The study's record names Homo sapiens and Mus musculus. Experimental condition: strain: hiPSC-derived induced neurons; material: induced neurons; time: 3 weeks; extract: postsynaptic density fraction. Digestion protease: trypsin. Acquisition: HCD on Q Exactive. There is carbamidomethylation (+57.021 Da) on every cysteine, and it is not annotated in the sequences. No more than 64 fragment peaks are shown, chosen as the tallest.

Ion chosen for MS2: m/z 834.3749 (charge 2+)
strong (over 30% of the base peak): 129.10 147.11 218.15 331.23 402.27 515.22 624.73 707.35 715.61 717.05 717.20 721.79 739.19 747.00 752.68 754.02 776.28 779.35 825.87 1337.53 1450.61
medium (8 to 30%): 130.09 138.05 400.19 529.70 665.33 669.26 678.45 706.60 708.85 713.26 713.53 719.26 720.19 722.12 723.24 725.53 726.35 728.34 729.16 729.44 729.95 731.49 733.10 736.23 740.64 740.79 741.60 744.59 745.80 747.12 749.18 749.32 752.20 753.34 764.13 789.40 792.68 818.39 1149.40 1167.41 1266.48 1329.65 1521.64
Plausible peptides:
#1 RQDDCTGSCSVALAK - 0.90
Mass error: -3.0 ppm; Backbone bonds with an ion: 7 of 14; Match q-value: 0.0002; Source protein: Ankyrin-2 (ANK2, Q01484); Organism: Homo sapiens; Precursor neutral mass: 1666.735 Da; Order not fixed by the main ion series: R1-D3, C5-S10
Interpreted peaks:
147.11: y1
218.15: y2
331.23: y3
402.27: y4
400.19: b3
515.22: b4
1167.41: b10
1266.48: b11
1337.53: b12
669.26: b12(2+)
1450.61: b13
1521.64: b14
129.10: y1-H2O
130.09: y1-NH3
1149.40: b10-H2O
624.73: b11-H2O(2+)
825.87: prec-NH3(2+)